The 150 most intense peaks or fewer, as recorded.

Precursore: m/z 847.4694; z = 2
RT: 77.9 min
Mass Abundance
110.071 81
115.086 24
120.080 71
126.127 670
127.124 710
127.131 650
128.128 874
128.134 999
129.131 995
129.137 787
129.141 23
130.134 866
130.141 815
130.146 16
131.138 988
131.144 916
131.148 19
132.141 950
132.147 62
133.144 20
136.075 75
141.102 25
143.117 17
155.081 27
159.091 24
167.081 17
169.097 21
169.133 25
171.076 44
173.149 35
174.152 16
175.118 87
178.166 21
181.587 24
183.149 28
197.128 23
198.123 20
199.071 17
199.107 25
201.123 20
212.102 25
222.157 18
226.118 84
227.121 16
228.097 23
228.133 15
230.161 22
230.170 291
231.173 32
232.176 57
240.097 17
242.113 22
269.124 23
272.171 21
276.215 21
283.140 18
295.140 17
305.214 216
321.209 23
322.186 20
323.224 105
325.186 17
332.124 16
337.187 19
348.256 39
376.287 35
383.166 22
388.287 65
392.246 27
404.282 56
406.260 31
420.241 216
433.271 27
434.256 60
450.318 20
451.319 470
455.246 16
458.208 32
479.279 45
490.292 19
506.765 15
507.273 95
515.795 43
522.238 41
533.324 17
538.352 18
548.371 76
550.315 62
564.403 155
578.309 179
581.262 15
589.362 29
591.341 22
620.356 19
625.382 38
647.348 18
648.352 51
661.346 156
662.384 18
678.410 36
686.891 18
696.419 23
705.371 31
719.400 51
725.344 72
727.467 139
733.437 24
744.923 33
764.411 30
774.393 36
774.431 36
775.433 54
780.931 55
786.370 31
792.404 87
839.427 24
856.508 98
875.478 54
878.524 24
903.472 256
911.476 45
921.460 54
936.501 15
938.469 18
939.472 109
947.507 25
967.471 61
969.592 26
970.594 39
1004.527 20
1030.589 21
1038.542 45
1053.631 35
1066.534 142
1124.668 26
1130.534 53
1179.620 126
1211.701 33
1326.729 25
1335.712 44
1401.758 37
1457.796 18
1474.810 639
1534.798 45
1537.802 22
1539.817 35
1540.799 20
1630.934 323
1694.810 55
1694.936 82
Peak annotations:
* 451.319 = y1+ +K[TMTpro]
* 564.403 = y2+ +L
* 727.467 = y3+ +Y
* 856.508 = y4+ +E
* 969.592 = y5+ +L
* 420.241 = b1+ +[TMTpro]-D
* 507.273 = b2+ +S
* 578.309 = b3+ +A
* 725.344 = b4+ +M[Oxidation]
* 967.471 = b6+ +LE
* 1130.534 = b7+ +Y
* 661.346 = b4-CH4SO+
* 774.431 = b5-CH4SO+
* 903.472 = b6-CH4SO+
* 1066.534 = b7-CH4SO+
* 1179.620 = b8-CH4SO+
* 392.246 = a1+
* 479.279 = a2+
* 550.315 = a3+
* 939.472 = a6+
* 136.075 = Y immonium
* 305.214 = intact tag
* 126.127 = reporter ion
* 127.124 = reporter ion
* 127.131 = reporter ion
* 128.128 = reporter ion
* 128.134 = reporter ion
* 129.131 = reporter ion
* 129.137 = reporter ion
* 129.141 = reporter ion
* 130.134 = reporter ion
* 130.141 = reporter ion
* 130.146 = reporter ion
* 131.138 = reporter ion
* 131.144 = reporter ion
* 131.148 = reporter ion
* 132.141 = reporter ion
* 132.147 = reporter ion
* 133.144 = reporter ion
Rank 1: [TMTpro]-DSAM[Oxidation]LEYLK[TMTpro], 0.99
PTMs: a TMTpro tag on the N-terminus, oxidation on M4 and a TMTpro tag on K9
From protein: Ezrin (Ezr, P26040)
Residues: 185-193

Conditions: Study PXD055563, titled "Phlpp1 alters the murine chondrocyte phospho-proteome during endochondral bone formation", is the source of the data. The biological source of the sample is Mus musculus. Proteins were proteolysed with trypsin. The spectra were recorded on Orbitrap Fusion Lumos.